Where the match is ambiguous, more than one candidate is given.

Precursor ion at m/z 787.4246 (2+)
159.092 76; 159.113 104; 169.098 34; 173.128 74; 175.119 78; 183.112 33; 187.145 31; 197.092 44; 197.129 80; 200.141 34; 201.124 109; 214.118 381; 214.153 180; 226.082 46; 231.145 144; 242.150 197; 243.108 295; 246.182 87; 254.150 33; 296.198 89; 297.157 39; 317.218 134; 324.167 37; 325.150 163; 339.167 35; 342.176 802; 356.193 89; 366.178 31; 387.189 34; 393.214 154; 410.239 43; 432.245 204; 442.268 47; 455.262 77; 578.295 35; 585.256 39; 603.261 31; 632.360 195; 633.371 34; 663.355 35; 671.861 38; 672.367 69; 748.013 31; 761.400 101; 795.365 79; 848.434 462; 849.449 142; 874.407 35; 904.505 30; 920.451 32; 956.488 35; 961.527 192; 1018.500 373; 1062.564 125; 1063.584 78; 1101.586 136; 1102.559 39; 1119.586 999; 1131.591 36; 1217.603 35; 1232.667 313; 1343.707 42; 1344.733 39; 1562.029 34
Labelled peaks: no ion series assigned
Interpretation: unassigned

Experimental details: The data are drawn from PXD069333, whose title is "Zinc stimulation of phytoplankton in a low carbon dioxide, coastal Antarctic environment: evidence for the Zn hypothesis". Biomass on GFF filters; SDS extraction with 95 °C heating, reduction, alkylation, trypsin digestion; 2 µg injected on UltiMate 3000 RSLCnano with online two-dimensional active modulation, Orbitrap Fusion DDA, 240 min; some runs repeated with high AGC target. The sample: organism: marine phytoplankton community (marine metagenome); material: seawater particulate biomass on GFF filter; setting: coastal Antarctic surface ocean, shipboard incubation; treatment: unamended control. Digestion enzyme: trypsin. The peptides were measured on Orbitrap Fusion.